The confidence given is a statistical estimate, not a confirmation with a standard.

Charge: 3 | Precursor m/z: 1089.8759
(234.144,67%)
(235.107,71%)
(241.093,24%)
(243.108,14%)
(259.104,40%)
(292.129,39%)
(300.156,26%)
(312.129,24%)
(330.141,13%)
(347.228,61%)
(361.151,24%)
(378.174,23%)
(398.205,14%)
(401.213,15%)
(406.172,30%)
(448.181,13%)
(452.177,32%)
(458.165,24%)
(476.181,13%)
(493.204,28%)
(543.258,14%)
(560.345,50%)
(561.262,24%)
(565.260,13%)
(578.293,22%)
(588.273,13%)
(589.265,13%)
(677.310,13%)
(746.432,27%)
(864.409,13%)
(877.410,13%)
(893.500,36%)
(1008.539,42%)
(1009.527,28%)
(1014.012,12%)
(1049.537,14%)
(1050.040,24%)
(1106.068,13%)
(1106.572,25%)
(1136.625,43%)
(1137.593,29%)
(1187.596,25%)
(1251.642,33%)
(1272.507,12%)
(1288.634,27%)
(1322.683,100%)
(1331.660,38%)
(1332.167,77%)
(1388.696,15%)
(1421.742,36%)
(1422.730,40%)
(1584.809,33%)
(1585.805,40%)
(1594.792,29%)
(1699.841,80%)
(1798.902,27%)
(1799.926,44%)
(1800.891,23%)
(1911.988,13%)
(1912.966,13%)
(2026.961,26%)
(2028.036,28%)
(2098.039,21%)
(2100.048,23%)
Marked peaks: [(234.14, "y2"), (347.23, "y3"), (560.35, "y5"), (746.43, "y7"), (893.50, "y8"), (1008.54, "y9"), (1136.63, "y10"), (1251.64, "y11"), (1322.68, "y12"), (1421.74, "y13"), (1584.81, "y14"), (1699.84, "y15"), (1798.90, "y16"), (1911.99, "y17"), (1014.01, "y18^2"), (2098.04, "y19"), (1049.54, "y19^2"), (1106.07, "y20^2"), (1187.60, "y21^2"), (1331.66, "y24^2"), (235.11, "b2"), (292.13, "b3"), (406.17, "b4"), (493.20, "b5"), (1422.73, "y26-H2O^2"), (476.18, "b5-NH3"), (588.27, "b6-H2O"), (589.27, "b6-NH3"), (378.17, "a4"), (241.09, "int(GNS-H2O)"), (243.11, "int(AGN)"), (259.10, "int(GNS)"), (452.18, "int(SSNY)"), (1050.04, "y19^2 iso1"), (1106.57, "y20^2 iso1"), (1332.17, "y24^2 iso1"), (1585.81, "y14 iso1")]
Ranking:
* YAGNSISSNYLADLVDYVADKDFSVNVISK, probability 99%
Intensity explained: 70% | Backbone bonds with an ion: 23 of 29 | Protein: Glucose-6-phosphate isomerase (pgi, Q9X670) | Taxon: Streptococcus mutans | Neutral mass: 3266.606 Da

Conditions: In terms of species, the sample is from Streptococcus mutans serotype C. Recorded for this sample: material: cytoplasmic membrane; medium: Terleckyj defined medium; genotype: sfp deletion. The protease here was trypsin. The mass spectrometer used for acquisition was Q Exactive HF.